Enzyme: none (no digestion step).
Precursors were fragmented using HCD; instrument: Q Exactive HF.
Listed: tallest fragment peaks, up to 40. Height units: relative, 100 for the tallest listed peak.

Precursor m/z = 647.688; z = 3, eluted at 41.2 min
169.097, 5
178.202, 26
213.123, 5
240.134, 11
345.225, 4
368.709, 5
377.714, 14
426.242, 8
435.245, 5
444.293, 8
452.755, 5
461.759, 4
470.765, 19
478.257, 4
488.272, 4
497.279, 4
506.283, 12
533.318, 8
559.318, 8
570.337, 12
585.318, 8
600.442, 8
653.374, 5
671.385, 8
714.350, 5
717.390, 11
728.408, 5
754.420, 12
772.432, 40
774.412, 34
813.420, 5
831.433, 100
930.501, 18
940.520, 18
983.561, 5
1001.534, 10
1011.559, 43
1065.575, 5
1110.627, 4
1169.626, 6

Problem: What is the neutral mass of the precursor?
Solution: The value is 1940.042 Da, the product of (m/z − 1.00728) and 3.

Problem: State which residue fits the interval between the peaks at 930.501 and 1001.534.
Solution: The spacing comes out at 71.033. That corresponds to alanine (A), residue mass 71.037.

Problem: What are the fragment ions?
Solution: 345.225 (y3); 444.293 (y4); 559.318 (y5); 717.390 (y7); 774.412 (y8); 831.433 (y9); 930.501 (y10); 1001.534 (y11); 1169.626 (y13); 585.318 (y13^2+); 570.337 (b5); 671.385 (b6); 772.432 (b7); 435.245 (b8^2+); 940.520 (b9); 470.765 (b9^2+); 1011.559 (b10); 506.283 (b10^2+); 1110.627 (b11); 813.420 (y9-H2O); 653.374 (b6-H2O); 754.420 (b7-H2O); 377.714 (b7-H2O^2+); 426.242 (b8-H2O^2+); 461.759 (b9-H2O^2+); 497.279 (b10-H2O^2+); 983.561 (a10); 169.097 (internal PA); 240.134 (internal PAA)

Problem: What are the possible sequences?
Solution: RNSLVTTPAAVGGASDVARV (firm)

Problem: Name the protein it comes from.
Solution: Molybdopterin synthase catalytic subunit (LOC112290108, A9S6R9), residues 147 to 166.